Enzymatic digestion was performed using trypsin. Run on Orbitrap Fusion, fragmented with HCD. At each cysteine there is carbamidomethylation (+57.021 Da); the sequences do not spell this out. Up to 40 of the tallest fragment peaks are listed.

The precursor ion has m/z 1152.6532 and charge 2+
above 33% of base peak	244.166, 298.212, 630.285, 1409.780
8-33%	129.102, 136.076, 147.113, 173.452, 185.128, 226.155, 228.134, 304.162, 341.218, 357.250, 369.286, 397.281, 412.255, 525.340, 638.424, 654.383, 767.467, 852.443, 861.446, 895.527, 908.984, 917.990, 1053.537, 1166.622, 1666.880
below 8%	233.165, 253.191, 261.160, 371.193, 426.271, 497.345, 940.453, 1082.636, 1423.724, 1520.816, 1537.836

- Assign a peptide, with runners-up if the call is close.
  {"LAIVQLEQPTEHNFTLIIPK": "99%"}

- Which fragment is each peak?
  244.166 (y2); 298.212 (b3); 1409.780 (y12); 357.250 (y3); 525.340 (b5); 397.281 (b4); 638.424 (b6); 852.443 (b15-18^2+); 861.446 (b15^2+); 226.155 (y2-18); 185.128 (b2); 767.467 (b7); 341.218 (int. IVQ); 895.527 (b8); 1666.880 (y14); 412.255 (int. AIVQ); 917.990 (b16^2+); 147.113 (y1); 228.134 (int. VQ); 908.984 (b16-18^2+); 129.102 (y1-18); 369.286 (a4); 1520.816 (y13-17); 371.193 (int. QLE); 1537.836 (y13); 1082.636 (y9); 497.345 (a5)

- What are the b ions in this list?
  b2, b3, b4, b5, b6, b7, b8, b15 and b16.